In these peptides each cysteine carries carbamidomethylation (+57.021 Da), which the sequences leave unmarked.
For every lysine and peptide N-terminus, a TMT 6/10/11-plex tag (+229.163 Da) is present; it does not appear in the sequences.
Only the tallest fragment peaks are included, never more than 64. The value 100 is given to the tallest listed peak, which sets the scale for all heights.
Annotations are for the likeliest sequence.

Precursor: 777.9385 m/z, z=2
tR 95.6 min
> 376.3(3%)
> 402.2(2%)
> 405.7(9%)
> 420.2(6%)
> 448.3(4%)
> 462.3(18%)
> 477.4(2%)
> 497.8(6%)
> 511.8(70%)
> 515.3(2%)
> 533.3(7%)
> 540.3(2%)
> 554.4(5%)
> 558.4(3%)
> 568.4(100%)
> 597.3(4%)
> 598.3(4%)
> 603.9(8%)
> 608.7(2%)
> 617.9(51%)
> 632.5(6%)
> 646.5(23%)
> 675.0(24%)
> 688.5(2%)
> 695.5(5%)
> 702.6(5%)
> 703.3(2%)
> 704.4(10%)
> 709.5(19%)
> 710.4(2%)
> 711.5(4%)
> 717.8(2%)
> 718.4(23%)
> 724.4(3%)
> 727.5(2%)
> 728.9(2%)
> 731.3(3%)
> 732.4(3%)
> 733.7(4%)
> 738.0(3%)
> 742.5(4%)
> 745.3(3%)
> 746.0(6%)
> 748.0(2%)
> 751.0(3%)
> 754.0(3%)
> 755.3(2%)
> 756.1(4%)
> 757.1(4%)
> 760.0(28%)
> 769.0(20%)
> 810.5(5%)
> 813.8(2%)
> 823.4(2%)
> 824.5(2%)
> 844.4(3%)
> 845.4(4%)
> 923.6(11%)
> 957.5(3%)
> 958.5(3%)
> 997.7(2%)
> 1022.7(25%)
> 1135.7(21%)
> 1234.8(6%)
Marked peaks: 420.2 [y5], 533.3 [y6], 632.5 [y7], 558.4 [b3], 695.5 [b4], 810.5 [b5], 923.6 [b6], 462.3 [b6++], 1022.7 [b7], 511.8 [b7++], 1135.7 [b8], 568.4 [b8++], 1234.8 [b9], 617.9 [b9++], 646.5 [b10++], 675.0 [b11++], 718.4 [b12++], 515.3 [y6-H2O], 727.5 [y8-H2O], 709.5 [b12-H2O++], 769.0 [precursor-H2O++]
Proposed sequence: SQIHDIVLVGGST (0.99)
Mods: only the fixed ones | Elemental formula: C65[13C]4H116N17[15N]O22 | Bonds covered: 10 of 12 | Source protein: Heat shock cognate 71 kDa protein (HSPA8, P11142) | Location: 329-341 | Neutral mass: 1553.862 Da | Specificity: one end was not made by the enzyme

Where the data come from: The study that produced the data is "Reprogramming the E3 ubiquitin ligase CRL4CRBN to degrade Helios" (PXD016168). Derived from Homo sapiens. Recorded for this sample: run type: fraction series; strain: Jurkat; material: cells; health: T-cell acute lymphoblastic leukemia cell line; time: 4 hours; tmt channels: vehicle (DMSO) x3, ALV1 1 µM, ALV2 1 µM; fraction: 24. The proteins had been digested by trypsin. Mass spectrometer: Orbitrap Fusion Lumos. Fragmentation method: CID. Fragment m/z values are accurate only to about 0.5.